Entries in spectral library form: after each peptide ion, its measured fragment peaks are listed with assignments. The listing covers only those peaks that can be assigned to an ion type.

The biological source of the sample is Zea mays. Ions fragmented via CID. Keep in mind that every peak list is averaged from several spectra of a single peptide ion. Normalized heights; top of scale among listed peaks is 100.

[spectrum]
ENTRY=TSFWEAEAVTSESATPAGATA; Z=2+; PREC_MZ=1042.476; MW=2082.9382
297.150|9 PAGA internal,
469.232|10 y6-H2O,
487.243|100 y6,
522.227|9 b4,
588.291|32 y7,
633.258|8 b5-H2O,
651.268|16 b5,
659.326|8 y8,
704.294|9 b6-H2O,
722.304|15 b6,
746.358|17 y9,
833.337|9 b7-H2O,
851.346|22 b7,
875.398|12 y10,
904.373|11 b8-H2O,
922.382|39 b8,
962.430|20 y11,
1003.439|13 b9-H2O,
1045.469|10 y12-H2O,
1063.476|37 y12,
1122.496|15 b10,
1162.547|8 y13
Conf.: high

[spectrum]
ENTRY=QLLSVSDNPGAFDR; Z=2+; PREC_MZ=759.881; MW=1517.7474
214.154|10 a2,
290.140|13 y2,
355.231|23 b3,
425.232|24 b4-NH3,
437.203|12 y3,
442.263|18 b4,
639.297|10 y12++,
662.319|65 y6,
750.862|58 precursor-H2O++,
751.367|83 precursor-NH3++,
776.361|36 y7,
891.381|20 y8,
936.463|13 b9-H2O,
978.420|100 y9,
1077.495|24 y10,
1164.518|45 y11,
1277.615|21 y12,
1278.599|16 y12 iso1
Conf.: high

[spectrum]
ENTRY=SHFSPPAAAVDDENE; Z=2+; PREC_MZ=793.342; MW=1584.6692
372.160|25 b3,
433.704|16 b9++,
459.192|47 b4,
474.138|21 DDEN internal,
604.163|23 y5-NH3,
621.190|43 y5,
662.786|20 b13++,
719.806|12 b14++,
720.262|35 y6,
724.330|51 b7,
774.276|19 y7-NH3,
791.293|33 y7,
862.327|22 y8,
866.404|100 b9,
965.471|91 b10,
1080.498|26 b11,
1127.470|21 y11,
1324.566|16 b13,
1325.570|17 b13 iso1
Conf.: high

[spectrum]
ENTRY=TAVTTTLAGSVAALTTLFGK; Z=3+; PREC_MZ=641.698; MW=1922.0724
216.091|5 AGS internal,
351.199|19 y3,
456.236|13 b5-H2O,
464.279|18 y4,
474.249|5 b5,
557.288|32 b6-H2O,
565.328|22 y5,
575.293|10 b6,
666.370|55 y6,
670.367|33 b7-H2O,
741.391|11 b8-H2O,
759.411|8 b8,
779.452|68 y7,
798.416|24 b9-H2O,
816.428|28 b9,
850.492|69 y8,
921.522|100 y9,
922.539|76 y9 iso1,
1107.637|10 y11,
1144.600|7 b13,
1164.634|11 y12,
1235.683|15 y13,
1348.760|10 y14
Conf.: high